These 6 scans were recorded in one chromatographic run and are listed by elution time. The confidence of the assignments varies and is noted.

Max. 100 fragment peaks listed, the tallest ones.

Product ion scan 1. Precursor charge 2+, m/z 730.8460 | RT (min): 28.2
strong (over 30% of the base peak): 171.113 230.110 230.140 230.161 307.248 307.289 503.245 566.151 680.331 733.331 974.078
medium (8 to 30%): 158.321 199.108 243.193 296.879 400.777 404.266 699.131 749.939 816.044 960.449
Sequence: TPGSSANIETPSGDK
Reliability: strong, 90%
Precursor mass error: -1.1 ppm; Order not shown by the fragments: G3-A6, N7-I8, E9-T10, P11-K15
Peak labels:
m/z 503.25: y(5)
m/z 733.33: y(7)
m/z 960.45: y(9)
m/z 680.33: y(14) 2+
m/z 199.11: b(2)
m/z 171.11: a(2)

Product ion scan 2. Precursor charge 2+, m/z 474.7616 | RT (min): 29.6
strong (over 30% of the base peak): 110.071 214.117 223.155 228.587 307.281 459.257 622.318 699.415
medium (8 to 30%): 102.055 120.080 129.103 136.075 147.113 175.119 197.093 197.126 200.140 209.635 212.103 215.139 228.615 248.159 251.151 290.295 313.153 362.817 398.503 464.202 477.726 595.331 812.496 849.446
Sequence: VNIYPNTK
Reliability: strong, 95%
Precursor mass error: +1.1 ppm; Order not shown by the fragments: P5-N6
Peak labels:
m/z 147.11: y(1)
m/z 248.16: y(2)
m/z 459.26: y(4)
m/z 622.32: y(5)
m/z 849.45: y(7)
m/z 214.12: b(2)
m/z 129.10: y(1)-H2O
m/z 197.09: b(2)-NH3
m/z 313.15: int(PNT)
m/z 136.08: imm Y

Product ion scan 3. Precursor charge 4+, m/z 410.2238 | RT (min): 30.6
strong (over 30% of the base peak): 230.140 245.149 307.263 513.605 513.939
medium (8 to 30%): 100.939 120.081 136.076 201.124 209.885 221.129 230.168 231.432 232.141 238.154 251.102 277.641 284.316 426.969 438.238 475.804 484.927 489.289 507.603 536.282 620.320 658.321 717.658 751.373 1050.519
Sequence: unassigned

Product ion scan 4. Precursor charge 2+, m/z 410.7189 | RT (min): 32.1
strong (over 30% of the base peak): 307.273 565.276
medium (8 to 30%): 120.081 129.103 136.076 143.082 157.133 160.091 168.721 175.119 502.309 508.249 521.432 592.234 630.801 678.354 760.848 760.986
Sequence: AALGFGER
Reliability: strong, 90%
Precursor mass error: -0.8 ppm; Order not shown by the fragments: F5-E7
Peak labels:
m/z 175.12: y(1)
m/z 508.25: y(4)
m/z 565.28: y(5)
m/z 678.35: y(6)
m/z 143.08: b(2)
m/z 120.08: imm F

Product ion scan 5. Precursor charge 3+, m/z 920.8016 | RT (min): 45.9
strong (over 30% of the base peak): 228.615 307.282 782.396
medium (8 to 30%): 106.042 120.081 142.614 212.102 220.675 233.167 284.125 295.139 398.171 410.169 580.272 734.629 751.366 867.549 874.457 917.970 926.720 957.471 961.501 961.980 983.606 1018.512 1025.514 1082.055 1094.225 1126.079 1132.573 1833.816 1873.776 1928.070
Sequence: unidentified

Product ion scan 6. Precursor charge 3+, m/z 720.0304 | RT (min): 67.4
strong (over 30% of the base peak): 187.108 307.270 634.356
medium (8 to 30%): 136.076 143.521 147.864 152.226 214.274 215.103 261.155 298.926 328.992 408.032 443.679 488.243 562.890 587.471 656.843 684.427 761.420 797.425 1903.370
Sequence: no peptide assigned

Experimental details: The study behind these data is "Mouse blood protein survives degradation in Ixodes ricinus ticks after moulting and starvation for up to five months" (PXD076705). Organism of origin: Ixodes ricinus. The study asks whether mouse blood proteins taken up by Ixodes ricinus larvae persist through moulting into nymphs and during later starvation, which is relevant to alpha-Gal sensitisation by ticks. Larvae were fed on mice and moulted into nymphs, and pooled nymphs were analysed at 0, 10 and 20 weeks of starvation. Unfed larvae served as the negative control. Sample details: material: whole tick protein extract (pooled ticks). Protease: trypsin. Spectra from Q Exactive HF, fragmentation method HCD.